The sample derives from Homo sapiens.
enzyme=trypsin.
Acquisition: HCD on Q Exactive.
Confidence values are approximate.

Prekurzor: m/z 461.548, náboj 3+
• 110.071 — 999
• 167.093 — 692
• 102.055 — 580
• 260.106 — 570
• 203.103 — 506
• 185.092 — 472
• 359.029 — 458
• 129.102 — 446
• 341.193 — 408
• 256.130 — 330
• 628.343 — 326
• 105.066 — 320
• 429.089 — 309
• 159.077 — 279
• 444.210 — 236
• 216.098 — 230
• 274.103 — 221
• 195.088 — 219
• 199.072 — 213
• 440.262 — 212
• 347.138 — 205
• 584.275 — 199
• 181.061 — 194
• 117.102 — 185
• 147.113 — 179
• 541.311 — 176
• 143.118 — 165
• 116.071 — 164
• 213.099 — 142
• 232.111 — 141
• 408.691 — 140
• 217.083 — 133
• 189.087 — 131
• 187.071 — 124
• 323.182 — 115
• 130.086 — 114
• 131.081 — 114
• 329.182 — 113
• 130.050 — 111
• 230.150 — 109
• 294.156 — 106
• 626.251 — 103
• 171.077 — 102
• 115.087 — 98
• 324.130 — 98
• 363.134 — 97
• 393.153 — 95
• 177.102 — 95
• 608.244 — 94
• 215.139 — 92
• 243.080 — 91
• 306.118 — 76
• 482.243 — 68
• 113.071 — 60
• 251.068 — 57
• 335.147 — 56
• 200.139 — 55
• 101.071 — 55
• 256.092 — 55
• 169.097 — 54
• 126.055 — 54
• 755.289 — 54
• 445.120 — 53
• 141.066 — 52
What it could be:
* SQHGESESTVH[Carbamidomethyl]K	0.90
Chemical formula: C55H87N19O23; Bonds covered: 7 of 11; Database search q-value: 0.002; Source protein: Filaggrin-2 (FLG2, Q5D862); Residues: 1906-1917; Organism: Homo sapiens
Fragment annotation: 101.071 Imm-Q, 102.055 Imm-E, 110.071 Imm-H, 129.102 y1-18, 130.086 y1-17, 147.113 y1, 199.072 b2-17, 216.098 b2, 256.092 GES-18 internal, 274.103 GES internal, 306.118 HGE-18 internal, 323.182 y2-18, 324.130 HGE internal, 335.147 b3-18, 341.193 y2, 393.153 b4-17, 440.262 y3, 541.311 y4, 584.275 y10^2+, 608.244 b6-18, 626.251 b6, 628.343 y5, 755.289 b7